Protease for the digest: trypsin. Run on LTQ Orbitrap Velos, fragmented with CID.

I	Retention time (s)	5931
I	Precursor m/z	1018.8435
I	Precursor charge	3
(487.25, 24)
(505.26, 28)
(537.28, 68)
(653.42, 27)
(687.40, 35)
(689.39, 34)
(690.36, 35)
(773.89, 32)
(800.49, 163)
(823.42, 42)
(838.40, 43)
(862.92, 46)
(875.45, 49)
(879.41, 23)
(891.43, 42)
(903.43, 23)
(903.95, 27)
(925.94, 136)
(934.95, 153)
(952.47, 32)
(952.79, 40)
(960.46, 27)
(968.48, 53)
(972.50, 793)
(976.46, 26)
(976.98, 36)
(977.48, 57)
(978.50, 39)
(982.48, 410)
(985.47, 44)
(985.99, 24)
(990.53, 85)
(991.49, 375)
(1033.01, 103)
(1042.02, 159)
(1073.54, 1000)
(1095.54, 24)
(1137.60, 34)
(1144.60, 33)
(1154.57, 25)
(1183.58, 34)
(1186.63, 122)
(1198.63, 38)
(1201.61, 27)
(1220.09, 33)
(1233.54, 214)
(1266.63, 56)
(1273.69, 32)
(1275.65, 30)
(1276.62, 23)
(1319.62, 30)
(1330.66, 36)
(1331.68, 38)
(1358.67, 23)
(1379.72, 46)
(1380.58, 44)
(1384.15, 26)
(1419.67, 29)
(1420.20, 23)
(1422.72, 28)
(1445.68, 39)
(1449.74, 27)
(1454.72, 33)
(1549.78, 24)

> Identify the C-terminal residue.
That is lysine (K).

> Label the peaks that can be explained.
505.26: y5
689.39: y7
875.45: y9
972.50: y10
1073.54: y11
537.28: y11^2
1186.63: y12
1330.66: y14
1445.68: y15
773.89: y16^2
838.40: y17^2
1033.01: y20^2
990.53: b8
1137.60: b9
1266.63: b10
1379.72: b11
690.36: b11^2
862.92: b14^2
891.43: b15^2
934.95: b16^2
991.49: b17^2
1042.02: b18^2
1183.58: b21^2
1275.65: b23^2
1454.72: b27^2
487.25: y5-H2O
925.94: b16-H2O^2
982.48: b17-H2O^2
1331.68: y14 M+1

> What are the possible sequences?
ITDYDRLIFEIETDGSITPGEALSEAAK
Match probability: 0.99
Lower-ranked matches: none close